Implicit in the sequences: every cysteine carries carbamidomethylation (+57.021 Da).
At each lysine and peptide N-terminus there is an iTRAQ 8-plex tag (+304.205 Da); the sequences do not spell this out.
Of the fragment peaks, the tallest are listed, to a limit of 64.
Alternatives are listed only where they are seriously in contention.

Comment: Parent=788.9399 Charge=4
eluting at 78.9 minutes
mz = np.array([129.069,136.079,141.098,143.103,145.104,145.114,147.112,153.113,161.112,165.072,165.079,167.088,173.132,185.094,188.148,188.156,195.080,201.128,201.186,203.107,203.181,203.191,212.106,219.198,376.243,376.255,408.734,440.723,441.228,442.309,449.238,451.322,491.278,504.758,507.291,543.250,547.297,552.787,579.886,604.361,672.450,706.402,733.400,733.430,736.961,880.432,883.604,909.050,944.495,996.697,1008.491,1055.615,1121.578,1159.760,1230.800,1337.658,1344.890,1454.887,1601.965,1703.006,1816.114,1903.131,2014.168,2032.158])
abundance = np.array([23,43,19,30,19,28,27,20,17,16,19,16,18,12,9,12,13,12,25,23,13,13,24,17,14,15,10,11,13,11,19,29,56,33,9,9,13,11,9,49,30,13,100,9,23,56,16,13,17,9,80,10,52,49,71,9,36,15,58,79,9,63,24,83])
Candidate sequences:
1) ADLEM[+15.9949]QIESLTEELAYLKK [99%]
Modifications: oxidation on M5 | Precursor mass error: -4.7 ppm | Matched intensity: 58% | Protein's organism: Homo sapiens | Residues the ladder does not order: none
Fragment assignments: 376.255 -> b1, 442.309 -> y2++, 451.322 -> y1, 491.278 -> b2, 604.361 -> b3, 672.450 -> y6++, 733.400 -> b4, 736.961 -> y7++, 880.432 -> b5, 883.604 -> y2, 944.495 -> b6-CH4SO, 996.697 -> y3, 1008.491 -> b6, 1121.578 -> b7, 1159.760 -> y4, 1230.800 -> y5, 1337.658 -> b9, 1601.965 -> y8, 1703.006 -> y9, 1816.114 -> y10, 1903.131 -> y11, 2014.168 -> y12-H2O, 2032.158 -> y12

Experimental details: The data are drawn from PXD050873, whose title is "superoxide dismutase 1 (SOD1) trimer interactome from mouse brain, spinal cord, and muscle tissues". The sample was sourced from Mus musculus. The sample was digested using trypsin. The data come from 5800 TOF/TOF.